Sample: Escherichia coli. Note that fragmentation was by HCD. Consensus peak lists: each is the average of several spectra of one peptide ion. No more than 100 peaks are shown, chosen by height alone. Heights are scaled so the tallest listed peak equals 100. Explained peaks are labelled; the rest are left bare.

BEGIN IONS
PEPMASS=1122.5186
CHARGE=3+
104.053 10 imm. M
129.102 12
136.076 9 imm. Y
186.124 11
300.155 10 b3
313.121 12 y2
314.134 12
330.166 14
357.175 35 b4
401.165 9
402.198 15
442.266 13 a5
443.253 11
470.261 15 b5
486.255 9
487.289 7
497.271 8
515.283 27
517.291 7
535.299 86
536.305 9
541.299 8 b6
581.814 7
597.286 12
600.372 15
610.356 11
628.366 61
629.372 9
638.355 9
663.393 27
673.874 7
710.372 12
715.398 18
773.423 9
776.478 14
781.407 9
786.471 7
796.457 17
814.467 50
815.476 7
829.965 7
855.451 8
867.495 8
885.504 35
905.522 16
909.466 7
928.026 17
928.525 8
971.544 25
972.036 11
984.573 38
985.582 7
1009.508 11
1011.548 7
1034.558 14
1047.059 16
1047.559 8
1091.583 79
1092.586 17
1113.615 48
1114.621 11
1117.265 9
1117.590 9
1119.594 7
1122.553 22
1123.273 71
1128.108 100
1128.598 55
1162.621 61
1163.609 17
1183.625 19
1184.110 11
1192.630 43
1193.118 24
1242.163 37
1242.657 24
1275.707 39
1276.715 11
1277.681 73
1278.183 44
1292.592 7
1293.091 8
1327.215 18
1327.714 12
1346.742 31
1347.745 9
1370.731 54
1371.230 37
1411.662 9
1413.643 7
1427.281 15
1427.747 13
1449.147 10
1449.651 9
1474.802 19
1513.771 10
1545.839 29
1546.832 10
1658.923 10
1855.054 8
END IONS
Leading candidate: ADLGIAFDGDGDRVIMVDHEGNKVDGDQIMY (prob. 0.60)